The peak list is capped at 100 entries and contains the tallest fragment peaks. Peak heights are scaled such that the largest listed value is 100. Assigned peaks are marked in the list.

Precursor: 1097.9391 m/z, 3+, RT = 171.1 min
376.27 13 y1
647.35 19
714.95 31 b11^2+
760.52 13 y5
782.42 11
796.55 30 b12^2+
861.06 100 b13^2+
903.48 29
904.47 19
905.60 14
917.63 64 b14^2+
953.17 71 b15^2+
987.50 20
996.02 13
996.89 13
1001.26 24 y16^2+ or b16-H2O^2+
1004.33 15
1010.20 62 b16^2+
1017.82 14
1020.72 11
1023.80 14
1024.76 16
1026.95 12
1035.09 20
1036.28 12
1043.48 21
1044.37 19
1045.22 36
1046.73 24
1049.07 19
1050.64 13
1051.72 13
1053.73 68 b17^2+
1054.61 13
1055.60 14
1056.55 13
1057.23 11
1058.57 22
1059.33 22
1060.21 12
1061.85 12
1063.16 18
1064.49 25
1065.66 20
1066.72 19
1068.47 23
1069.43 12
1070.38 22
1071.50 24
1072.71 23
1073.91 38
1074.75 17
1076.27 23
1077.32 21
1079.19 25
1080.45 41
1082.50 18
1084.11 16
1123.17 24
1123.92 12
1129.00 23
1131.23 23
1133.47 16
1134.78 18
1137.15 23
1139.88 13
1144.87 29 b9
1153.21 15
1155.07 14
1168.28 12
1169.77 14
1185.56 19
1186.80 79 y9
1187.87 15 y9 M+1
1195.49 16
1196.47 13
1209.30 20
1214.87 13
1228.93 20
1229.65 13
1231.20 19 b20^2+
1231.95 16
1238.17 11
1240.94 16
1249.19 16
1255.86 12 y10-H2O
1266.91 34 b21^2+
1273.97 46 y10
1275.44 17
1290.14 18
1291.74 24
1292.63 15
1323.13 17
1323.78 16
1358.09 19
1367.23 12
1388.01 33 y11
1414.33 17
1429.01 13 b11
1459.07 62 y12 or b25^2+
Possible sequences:
  [TMT6plex]-LGLALNFSVFHYEIANSPEEAISLAK[TMT6plex] (99%)
Molecular formula: C147[13C]8H241N33[15N]2O43 | Calculated monoisotopic mass: 3290.7957 Da | Precursor mass error: -0.1 ppm | Intensity explained: 36% | Protein: 14-3-3 protein sigma (SFN, P31947) | Protein positions: 170-195

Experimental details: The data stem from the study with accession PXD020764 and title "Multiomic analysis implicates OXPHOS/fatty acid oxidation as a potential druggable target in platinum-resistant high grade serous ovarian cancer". Origin (species): Homo sapiens. Recorded for this sample: material: cells; health: high grade serous ovarian cancer; extract: acetyl-lysine peptide enrichment (acetylome); multiplexed conditions: cell line pairs (platinum-sensitive and resistant), carboplatin 8 h, 24 h or vehicle, plus bridge channel. The proteins had been digested by trypsin. MS/MS on Orbitrap Fusion, fragmentation by CID. Fragment m/z values are accurate only to about 0.5.